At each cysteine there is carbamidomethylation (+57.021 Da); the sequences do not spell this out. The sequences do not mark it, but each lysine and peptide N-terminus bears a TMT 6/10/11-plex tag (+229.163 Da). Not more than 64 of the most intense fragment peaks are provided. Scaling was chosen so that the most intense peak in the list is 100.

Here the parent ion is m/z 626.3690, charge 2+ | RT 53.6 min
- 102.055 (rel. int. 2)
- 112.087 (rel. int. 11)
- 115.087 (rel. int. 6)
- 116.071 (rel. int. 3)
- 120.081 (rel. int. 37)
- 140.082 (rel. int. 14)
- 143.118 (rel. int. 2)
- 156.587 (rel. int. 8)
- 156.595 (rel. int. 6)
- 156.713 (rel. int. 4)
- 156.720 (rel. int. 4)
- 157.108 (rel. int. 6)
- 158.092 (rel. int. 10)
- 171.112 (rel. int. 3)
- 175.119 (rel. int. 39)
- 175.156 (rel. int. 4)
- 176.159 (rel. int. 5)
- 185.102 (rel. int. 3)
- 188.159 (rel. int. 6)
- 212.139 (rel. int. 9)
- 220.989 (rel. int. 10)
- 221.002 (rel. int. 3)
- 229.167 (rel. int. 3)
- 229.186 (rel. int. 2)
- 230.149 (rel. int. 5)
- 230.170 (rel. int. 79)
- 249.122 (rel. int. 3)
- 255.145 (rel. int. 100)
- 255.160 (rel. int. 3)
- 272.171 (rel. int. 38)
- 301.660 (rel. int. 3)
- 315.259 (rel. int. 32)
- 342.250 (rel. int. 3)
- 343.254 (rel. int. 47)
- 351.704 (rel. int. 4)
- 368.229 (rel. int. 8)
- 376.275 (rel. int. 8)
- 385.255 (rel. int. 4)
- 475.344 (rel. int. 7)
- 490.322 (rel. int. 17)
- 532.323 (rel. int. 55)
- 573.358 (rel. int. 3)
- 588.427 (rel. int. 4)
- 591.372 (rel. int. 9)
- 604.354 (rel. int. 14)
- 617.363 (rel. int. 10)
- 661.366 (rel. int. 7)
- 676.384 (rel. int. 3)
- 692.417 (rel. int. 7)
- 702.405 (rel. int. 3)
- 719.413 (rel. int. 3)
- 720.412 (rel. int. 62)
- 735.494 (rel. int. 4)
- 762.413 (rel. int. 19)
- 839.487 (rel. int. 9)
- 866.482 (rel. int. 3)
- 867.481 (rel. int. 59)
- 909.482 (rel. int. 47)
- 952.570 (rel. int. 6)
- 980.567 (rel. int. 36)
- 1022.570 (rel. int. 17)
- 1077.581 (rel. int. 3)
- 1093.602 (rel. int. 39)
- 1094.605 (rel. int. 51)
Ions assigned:
102.055 → immonium E
112.087 → immonium R-NH3
120.081 → immonium F
157.108 → y1-H2O
158.092 → y1-NH3
175.119 → y1
230.170 → cleaved tag
249.122 → int. FT
255.145 → y2-NH3
272.171 → y2
315.259 → a1
343.254 → b1
368.229 → y3-NH3
385.255 → y3
490.322 → b2
532.323 → y4
573.358 → b3-H2O
591.372 → b3
617.363 → precursor-H2O²⁺
661.366 → y5
692.417 → a4
702.405 → b4-H2O
720.412 → b4
762.413 → y6
839.487 → a5
867.481 → b5
909.482 → y7
952.570 → a6
980.567 → b6
Hits:
1. LFTEFLPR (0.99)
Mods: only the fixed ones; Elemental formula: C58[13C]4H95N12[15N]O14; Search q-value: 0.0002; Neutral mass: 1250.723 Da; Residues whose order the peaks leave open: none

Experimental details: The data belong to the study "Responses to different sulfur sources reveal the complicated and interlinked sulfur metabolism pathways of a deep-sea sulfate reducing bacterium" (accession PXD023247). Sample organism: Oceanidesulfovibrio marinus. Recorded for this sample: run type: fraction series; strain: CS1; material: cells. The digestion used trypsin. Which instrument and fragmentation? Q Exactive Plus and HCD.